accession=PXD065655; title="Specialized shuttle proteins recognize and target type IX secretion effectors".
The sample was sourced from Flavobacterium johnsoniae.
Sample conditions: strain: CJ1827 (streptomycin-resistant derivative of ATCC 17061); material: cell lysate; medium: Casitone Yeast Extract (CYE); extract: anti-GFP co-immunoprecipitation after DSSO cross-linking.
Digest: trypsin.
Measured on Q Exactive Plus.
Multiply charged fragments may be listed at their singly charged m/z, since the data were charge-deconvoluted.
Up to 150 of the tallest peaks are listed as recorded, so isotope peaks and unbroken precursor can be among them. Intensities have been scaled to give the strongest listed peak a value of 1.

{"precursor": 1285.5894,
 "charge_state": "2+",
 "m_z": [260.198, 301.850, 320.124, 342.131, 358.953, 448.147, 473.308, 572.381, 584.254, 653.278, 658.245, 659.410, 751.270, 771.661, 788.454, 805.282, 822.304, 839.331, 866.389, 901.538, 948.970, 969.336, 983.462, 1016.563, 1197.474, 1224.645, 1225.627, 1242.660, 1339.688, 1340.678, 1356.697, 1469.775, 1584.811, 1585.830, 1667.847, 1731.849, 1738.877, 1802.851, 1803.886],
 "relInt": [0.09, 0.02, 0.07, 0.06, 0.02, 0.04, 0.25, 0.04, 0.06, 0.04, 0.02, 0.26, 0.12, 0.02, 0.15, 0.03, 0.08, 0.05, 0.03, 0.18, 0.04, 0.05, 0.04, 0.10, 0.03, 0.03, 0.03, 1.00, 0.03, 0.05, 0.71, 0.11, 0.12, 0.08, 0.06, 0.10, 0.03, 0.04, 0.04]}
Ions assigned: 260.20 y2 | 320.12 b3 | 342.13 PED internal | 448.15 NAM(ox)D internal | 473.31 y4 | 572.38 y5 | 584.25 PEDIE internal | 659.41 y6 | 751.27 b7-NH3 | 788.45 y7 | 822.30 b8-NH3 | 839.33 b8 | 901.54 y8 | 969.34 b9-NH3 | 1016.56 y9 | 1224.65 y11-H2O | 1225.63 y11-NH3 | 1242.66 y11 | 1339.69 y12-NH3 | 1356.70 y12 | 1469.78 y13 | 1584.81 y14 | 1667.85 y15-CH4SO | 1731.85 y15 | 1738.88 y16-CH4SO
Best match: GFDYGNNAM(ox)DINPEDIESVNVLK (secure)
PTMs: oxidation on M9
Chemical formula: C110H168N28O41S
Theoretical neutral mass: 2569.1642 Da
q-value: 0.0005
Protein match: SusC-like TonB-dependent receptor (Fjoh_0403, A5FMY7)
Protein positions: 207-229
Organism: Flavobacterium johnsoniae
Measured neutral mass: 2569.164 Da
Residues whose order the peaks leave open: G1-D3, Y4-A8, P13-E14, N20-V21, L22-K23